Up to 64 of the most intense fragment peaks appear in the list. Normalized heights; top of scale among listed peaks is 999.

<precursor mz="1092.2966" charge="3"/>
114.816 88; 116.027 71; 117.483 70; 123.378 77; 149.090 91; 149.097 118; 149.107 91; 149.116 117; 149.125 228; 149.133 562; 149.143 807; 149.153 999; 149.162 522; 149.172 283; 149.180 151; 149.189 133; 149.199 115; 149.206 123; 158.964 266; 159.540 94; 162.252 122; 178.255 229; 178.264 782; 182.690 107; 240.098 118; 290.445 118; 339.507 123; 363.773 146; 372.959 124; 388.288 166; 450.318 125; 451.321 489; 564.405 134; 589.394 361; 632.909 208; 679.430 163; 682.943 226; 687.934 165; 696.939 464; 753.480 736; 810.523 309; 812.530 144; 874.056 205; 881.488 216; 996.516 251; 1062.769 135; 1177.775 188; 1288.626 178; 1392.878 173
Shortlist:
1) (tmtpro)-K(tmtpro)LLVDSQLLQQLYQDSDDLK(tmtpro) (prob. 99%)
Elemental formula: C128[13C]21H247N29[15N]6O45 | Monoisotopic mass: 3273.8642 Da | Precursor error: +1.2 ppm | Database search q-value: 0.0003 | From protein: Spectrin alpha chain, erythrocytic 1 (Spta1, P08032) | Protein positions: 574-593 | Observed mass: 3273.868 Da
Interpreted peaks:
451.321 y1
564.405 y2
589.394 b5^2
632.909 b6^2
679.430 y3
687.934 b7-18^2
696.939 b7^2
753.480 b8^2
874.056 b10^2
881.488 y5
996.516 y6
1177.775 b5
1392.878 b7

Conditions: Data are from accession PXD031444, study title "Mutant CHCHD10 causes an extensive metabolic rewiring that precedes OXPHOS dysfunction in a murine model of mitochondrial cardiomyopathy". This sample is of Mus musculus origin. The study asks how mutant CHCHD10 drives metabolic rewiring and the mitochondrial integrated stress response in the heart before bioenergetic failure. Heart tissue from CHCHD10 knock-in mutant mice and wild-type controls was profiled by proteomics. Sample conditions: material: heart. The proteins were cleaved with trypsin. Note that the data were acquired on Orbitrap Fusion Lumos with HCD fragmentation.